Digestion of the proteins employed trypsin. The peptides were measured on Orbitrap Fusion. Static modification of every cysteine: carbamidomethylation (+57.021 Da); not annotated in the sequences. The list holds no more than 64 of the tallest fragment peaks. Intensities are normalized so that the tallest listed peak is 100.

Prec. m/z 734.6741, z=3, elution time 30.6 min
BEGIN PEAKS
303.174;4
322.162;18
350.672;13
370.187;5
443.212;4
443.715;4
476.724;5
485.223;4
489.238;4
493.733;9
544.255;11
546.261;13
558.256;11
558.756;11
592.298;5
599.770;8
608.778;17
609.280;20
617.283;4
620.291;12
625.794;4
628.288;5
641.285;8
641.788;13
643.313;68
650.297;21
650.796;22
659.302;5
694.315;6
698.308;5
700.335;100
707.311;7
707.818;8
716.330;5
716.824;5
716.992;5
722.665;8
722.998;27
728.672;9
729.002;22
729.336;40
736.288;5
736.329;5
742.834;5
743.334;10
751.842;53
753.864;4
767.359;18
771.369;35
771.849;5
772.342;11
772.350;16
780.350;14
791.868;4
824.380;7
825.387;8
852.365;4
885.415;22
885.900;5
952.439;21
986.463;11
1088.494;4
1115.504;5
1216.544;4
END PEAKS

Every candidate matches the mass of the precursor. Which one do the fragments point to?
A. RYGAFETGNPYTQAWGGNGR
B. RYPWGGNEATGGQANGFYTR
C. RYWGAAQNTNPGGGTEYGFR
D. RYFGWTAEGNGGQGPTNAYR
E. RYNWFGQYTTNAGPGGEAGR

Choice E (RYNWFGQYTTNAGPGGEAGR). Matched b and y ion counts: 2 for A, 5 for B, 2 for C, 1 for D and 29 for E.

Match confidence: very high
Ion assignments: 700.335 is y(8), 643.313 is y(7), 751.842 is b(12)²⁺, 729.336 is precursor-NH3³⁺ 13C, 771.369 is y(9), 729.002 is precursor-NH3³⁺, 885.415 is y(10), 650.796 is b(10)-NH3²⁺, 952.439 is b(7), 650.297 is b(10)-H2O²⁺, 609.280 is b(9)²⁺ 13C, 322.162 is y(7)²⁺, 767.359 is b(5), 608.778 is b(9)²⁺, 780.350 is b(13)²⁺, 350.672 is y(8)²⁺, 546.261 is y(6), 620.291 is b(4), 544.255 is y(12)²⁺, 558.756 is b(8)²⁺ 13C, 558.256 is b(8)²⁺, 986.463 is y(11), 743.334 is b(12)-NH3²⁺, 728.672 is precursor-H2O³⁺, 493.733 is y(11)²⁺, 599.770 is b(9)-H2O²⁺, 707.818 is b(11)-NH3²⁺, 707.311 is b(11)-H2O²⁺, 824.380 is b(6), 476.724 is b(7)²⁺, 716.330 is b(11)²⁺, 742.834 is b(12)-H2O²⁺, 885.900 is b(16)²⁺, 659.302 is b(10)²⁺, 1115.504 is b(8), 628.288 is y(18)³⁺, 592.298 is a(4), 625.794 is y(13)²⁺, 485.223 is y(11)-NH3²⁺, 617.283 is y(13)-NH3²⁺, 489.238 is y(5), 1216.544 is b(9), 303.174 is y(3), 443.212 is y(10)²⁺, 791.868 is y(16)²⁺